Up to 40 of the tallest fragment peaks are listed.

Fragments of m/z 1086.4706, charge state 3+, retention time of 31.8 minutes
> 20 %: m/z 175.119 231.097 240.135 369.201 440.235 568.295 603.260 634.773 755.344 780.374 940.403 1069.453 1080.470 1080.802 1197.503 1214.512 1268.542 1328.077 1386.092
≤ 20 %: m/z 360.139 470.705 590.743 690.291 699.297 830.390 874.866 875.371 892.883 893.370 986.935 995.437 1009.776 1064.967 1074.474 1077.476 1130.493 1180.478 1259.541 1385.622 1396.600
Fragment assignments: 175.119 [y1 +R], 369.201 [y3 +GH], 440.235 [y4 +A], 568.295 [y5 +Q], 780.374 [y7 +PD], 940.403 [y8 +C[Carbamidomethyl]], 470.705 [y8(2+)], 1069.453 [y9 +E], 1197.503 [y10 +Q], 1268.542 [y11 +A], 634.773 [y11(2+)], 1396.600 [y12 +Q], 755.344 [y13(2+) +L], 1214.512 [y21(2+)], 1328.077 [y24(2+) +GGL], 1009.776 [y27(3+) +EKD], 231.097 [b2 +TE], 360.139 [b3 +E], 603.260 [b5 +KD], 830.390 [b8 +GGL], 1130.493 [b11 +GNE], 1259.541 [b12 +E], 874.866 [b16(2+)], 995.437 [b18(2+) +LQ], 1180.478 [y10-NH3], 590.743 [y10-NH3(2+)], 690.291 [y12-NH3(2+)], 699.297 [b7-H2O], 1080.470 [precursor-H2O(3+)], 1080.802 [precursor-NH3(3+)], 875.371 [b16(2+) 13C]
Potential peptides:
#1 TEEKDGGLGNEETLC[Carbamidomethyl]DLQAQEC[Carbamidomethyl]PDQAGHR - 0.99
PTMs: carbamidomethylation on C15 and carbamidomethylation on C22
Molecular formula: C129H205N41O54S2
Theoretical neutral mass: 3256.3997 Da
Error: -3.0 ppm
Matched intensity: 86%
Bond coverage: 17 of 28
Precursor neutral mass: 3256.390 Da

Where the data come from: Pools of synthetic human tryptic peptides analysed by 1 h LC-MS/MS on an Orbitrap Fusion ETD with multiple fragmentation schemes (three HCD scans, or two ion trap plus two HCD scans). Recorded for this sample: run type: standard. Fragmentation used: HCD. Material: synthetic peptides.